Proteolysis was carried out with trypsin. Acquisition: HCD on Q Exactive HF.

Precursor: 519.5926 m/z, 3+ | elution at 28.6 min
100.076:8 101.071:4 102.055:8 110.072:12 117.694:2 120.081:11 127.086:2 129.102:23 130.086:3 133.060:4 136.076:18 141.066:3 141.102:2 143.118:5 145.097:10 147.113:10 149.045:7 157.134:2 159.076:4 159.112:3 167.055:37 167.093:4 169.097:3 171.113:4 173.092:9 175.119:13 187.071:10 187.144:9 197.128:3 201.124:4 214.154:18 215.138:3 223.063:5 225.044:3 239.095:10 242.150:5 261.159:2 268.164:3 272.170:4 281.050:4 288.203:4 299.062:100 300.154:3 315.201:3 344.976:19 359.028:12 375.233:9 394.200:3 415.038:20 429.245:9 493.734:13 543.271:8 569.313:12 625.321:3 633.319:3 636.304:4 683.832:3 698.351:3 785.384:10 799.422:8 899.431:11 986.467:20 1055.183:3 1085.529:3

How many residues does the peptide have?
The peptide is 14 residues long.

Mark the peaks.
175.119: y_1 +R | 288.203: y_2 +L | 375.233: y_3 +S | 569.313: y_4 +H(+57.02) | 698.351: y_5 +E | 785.384: y_6 +S | 899.431: y_7 +N | 986.467: y_8 +S | 493.734: y_8++ | 1085.529: y_9 +V | 543.271: y_9++ | 636.304: y_11++ +GE | 173.092: b_2 +AT | 683.832: y_12-H2O++ | 268.164: b_3-H2O | 145.097: a_2 | 300.154: internal LGE | 102.055: imm(E) | 110.072: imm(H)

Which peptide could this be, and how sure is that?
ATLGEVSNSEH(+57.02)SLR
Confidence: 0.90

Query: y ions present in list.
y1, y2, y3, y4, y5, y6, y7, y8, y9 and y11.

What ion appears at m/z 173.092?
It is b_2 at m/z 173.092: the first 2 residues (AT), charge 1+.

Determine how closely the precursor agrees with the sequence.
The calculated m/z is 519.5936, so the error is -2.0 ppm.